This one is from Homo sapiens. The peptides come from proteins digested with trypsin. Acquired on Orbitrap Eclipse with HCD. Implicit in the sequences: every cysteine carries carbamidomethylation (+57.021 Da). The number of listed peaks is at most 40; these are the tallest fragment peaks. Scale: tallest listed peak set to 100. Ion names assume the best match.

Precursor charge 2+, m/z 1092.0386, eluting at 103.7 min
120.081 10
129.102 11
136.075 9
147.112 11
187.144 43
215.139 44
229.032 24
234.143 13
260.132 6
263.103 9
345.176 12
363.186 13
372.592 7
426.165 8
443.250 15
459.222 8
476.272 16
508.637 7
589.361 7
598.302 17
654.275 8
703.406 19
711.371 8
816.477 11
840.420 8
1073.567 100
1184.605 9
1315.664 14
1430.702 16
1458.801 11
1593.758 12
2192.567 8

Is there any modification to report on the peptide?
No reportable modification.

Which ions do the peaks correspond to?
y1 +K 147.112
y2 +S 234.143
y3 +E 363.186
y4 +I 476.272
y5 +L 589.361
y6 +N 703.406
y7 +I 816.477
y9 +PC 1073.567
y11 +NQ 1315.664
y12 +D 1430.702
y13 +Y 1593.758
b2 +TL 215.139
b4 +ID 443.250
y1-H2O 129.102
y3-H2O 345.176
y10-NH3 1184.605
a2 187.144
DF internal 263.103
DFY internal 426.165
PCINL internal 598.302
imm(F) 120.081
imm(Y) 136.075

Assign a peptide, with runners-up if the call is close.
TLIDFYDNQPCINLIESK (confidence 99%)

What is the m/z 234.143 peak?
The signal at m/z 234.143 corresponds to y2, namely the last 2 residues (SK), charge 1+.